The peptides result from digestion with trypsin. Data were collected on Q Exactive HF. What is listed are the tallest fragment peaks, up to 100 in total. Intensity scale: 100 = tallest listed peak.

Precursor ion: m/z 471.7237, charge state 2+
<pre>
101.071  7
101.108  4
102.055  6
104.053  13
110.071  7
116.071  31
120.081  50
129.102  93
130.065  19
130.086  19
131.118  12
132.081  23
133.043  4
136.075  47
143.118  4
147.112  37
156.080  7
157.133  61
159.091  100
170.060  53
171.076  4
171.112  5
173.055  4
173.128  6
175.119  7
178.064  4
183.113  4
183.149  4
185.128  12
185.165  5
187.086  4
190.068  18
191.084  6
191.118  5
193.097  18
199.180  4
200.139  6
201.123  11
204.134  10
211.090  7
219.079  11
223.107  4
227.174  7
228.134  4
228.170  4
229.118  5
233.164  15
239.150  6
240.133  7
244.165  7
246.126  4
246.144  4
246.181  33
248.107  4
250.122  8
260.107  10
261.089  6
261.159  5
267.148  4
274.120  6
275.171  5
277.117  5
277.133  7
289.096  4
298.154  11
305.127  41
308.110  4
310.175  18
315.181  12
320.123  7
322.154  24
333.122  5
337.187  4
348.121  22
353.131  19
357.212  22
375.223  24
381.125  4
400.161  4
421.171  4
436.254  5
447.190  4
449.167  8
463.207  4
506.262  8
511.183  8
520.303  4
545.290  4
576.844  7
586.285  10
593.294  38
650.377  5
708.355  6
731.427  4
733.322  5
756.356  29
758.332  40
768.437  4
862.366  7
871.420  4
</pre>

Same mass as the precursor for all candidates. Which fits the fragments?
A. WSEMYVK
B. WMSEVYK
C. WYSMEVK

C.

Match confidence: high, 99%
Peak labels:
mz,ion
147.112,y(1)
246.181,y(2)
375.223,y(3)
506.262,y(4)
593.294,y(5)
756.356,y(6)
129.102,y(1)-H2O
130.086,y(1)-NH3
228.170,y(2)-H2O
357.212,y(3)-H2O
322.154,a(2)
463.207,parent-NH3^2
348.121,internal SME
447.190,internal SMEV
511.183,internal YSME
101.108,K immonium
102.055,E immonium
104.053,M immonium
136.075,Y immonium
159.091,W immonium